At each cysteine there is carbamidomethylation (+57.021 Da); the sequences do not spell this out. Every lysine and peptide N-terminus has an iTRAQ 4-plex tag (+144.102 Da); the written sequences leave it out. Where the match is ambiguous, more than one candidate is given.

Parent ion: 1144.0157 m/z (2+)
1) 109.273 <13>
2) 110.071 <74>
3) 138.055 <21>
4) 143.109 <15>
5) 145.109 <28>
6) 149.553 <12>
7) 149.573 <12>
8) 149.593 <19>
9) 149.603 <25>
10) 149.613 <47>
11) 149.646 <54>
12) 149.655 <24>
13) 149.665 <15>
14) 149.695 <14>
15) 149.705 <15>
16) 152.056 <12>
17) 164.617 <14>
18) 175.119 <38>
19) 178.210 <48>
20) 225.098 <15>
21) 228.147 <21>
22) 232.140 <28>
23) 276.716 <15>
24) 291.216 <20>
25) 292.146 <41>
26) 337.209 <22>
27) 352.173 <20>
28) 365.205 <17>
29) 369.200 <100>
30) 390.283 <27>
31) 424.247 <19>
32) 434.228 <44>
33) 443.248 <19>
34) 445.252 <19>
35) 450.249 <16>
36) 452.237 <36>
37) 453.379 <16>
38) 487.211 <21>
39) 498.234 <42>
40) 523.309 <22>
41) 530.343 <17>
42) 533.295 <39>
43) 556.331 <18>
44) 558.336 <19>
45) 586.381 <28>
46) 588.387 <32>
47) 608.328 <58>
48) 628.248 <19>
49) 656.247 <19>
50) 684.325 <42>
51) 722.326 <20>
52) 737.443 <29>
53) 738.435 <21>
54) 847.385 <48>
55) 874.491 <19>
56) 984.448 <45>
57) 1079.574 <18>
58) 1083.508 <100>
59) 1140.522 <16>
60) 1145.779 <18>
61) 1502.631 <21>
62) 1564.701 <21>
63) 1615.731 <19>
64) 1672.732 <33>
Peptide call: M(+15.99)HSVGICGSDVHYWEHGR, very strong, 99%
Chemical formula: C95[13C]3H143N30[15N]O29S2 | Share of listed intensity explained: 46% | Backbone bonds with an ion: 12 of 17 | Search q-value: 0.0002 | Protein's organism: Mus musculus | Residues whose order the peaks leave open: H2-V4, C7-D10
Peak annotations:
1) 109.273 <13> unassigned
2) 110.071 <74> immonium H
3) 138.055 <21> unassigned
4) 143.109 <15> unassigned
5) 145.109 <28> intact tag
6) 149.553 <12> unassigned
7) 149.573 <12> unassigned
8) 149.593 <19> unassigned
9) 149.603 <25> unassigned
10) 149.613 <47> unassigned
11) 149.646 <54> unassigned
12) 149.655 <24> unassigned
13) 149.665 <15> unassigned
14) 149.695 <14> unassigned
15) 149.705 <15> unassigned
16) 152.056 <12> unassigned
17) 164.617 <14> unassigned
18) 175.119 <38> y1
19) 178.210 <48> unassigned
20) 225.098 <15> unassigned
21) 228.147 <21> unassigned
22) 232.140 <28> y2
23) 276.716 <15> unassigned
24) 291.216 <20> unassigned
25) 292.146 <41> b1
26) 337.209 <22> unassigned
27) 352.173 <20> y3-NH3
28) 365.205 <17> b2-CH4SO
29) 369.200 <100> y3
30) 390.283 <27> unassigned
31) 424.247 <19> unassigned
32) 434.228 <44> unassigned
33) 443.248 <19> unassigned
34) 445.252 <19> unassigned
35) 450.249 <16> unassigned
36) 452.237 <36> b3-CH4SO
37) 453.379 <16> unassigned
38) 487.211 <21> HYW internal
39) 498.234 <42> y4
40) 523.309 <22> unassigned
41) 530.343 <17> unassigned
42) 533.295 <39> unassigned
43) 556.331 <18> unassigned
44) 558.336 <19> unassigned
45) 586.381 <28> unassigned
46) 588.387 <32> unassigned
47) 608.328 <58> b5-CH4SO
48) 628.248 <19> unassigned
49) 656.247 <19> unassigned
50) 684.325 <42> y5
51) 722.326 <20> unassigned
52) 737.443 <29> unassigned
53) 738.435 <21> unassigned
54) 847.385 <48> y6
55) 874.491 <19> unassigned
56) 984.448 <45> y7
57) 1079.574 <18> unassigned
58) 1083.508 <100> y8
59) 1140.522 <16> b10-CH4SO
60) 1145.779 <18> unassigned
61) 1502.631 <21> y12
62) 1564.701 <21> unassigned
63) 1615.731 <19> y13
64) 1672.732 <33> y14

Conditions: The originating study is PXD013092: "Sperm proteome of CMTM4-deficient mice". Biological source: Mus musculus. Sample details: material: sperm; itraq mix: Cmtm4 knockout and wild type. Proteolysis was carried out with trypsin. Data were collected on Q Exactive.